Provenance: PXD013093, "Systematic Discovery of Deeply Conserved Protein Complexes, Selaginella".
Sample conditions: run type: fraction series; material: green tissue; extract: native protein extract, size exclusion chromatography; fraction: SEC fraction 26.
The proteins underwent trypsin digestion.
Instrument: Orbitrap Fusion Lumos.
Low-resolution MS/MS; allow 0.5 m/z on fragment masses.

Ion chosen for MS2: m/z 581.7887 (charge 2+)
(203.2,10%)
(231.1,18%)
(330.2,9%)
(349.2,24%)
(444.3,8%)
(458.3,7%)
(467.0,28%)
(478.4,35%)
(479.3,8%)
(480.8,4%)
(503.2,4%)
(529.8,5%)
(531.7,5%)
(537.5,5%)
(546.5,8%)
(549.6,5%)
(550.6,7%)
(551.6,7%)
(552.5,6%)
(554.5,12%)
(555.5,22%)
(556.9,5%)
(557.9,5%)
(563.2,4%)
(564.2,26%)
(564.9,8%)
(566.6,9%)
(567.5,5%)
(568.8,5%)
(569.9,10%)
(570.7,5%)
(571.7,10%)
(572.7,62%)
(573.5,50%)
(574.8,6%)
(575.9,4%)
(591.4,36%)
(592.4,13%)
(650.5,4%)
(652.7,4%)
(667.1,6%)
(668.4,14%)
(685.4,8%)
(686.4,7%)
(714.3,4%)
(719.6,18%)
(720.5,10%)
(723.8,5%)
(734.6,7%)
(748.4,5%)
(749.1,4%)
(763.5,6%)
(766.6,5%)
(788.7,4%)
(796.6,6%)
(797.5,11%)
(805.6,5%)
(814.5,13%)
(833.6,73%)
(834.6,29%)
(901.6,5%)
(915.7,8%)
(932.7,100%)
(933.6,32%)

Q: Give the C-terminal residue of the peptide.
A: Arginine, R.

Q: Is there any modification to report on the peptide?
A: No modifications to list.

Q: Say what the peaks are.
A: y3 at 349.2, y4 at 478.4, y5 at 591.4, y6 at 719.6, y7 at 833.6, y8 at 932.7, y8++ at 467.0, b2 at 231.1, b3 at 330.2, b4 at 444.3, b6 at 685.4, b7 at 814.5, b8 at 901.6, b5-H2O at 554.5, b5-NH3 at 555.5, b6-NH3 at 668.4, b7-H2O at 796.6, b7-NH3 at 797.5, a2 at 203.2, p-H2O++ at 572.7, y4 isotope at 479.3, y5 isotope at 592.4, y6 isotope at 720.5, y7 isotope at 834.6, y8 isotope at 933.6

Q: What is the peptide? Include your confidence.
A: TEVNQLESSR, confident, 99%

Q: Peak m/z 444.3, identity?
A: What appears at m/z 444.3 is b4, namely the first 4 residues (TEVN), charge 1+.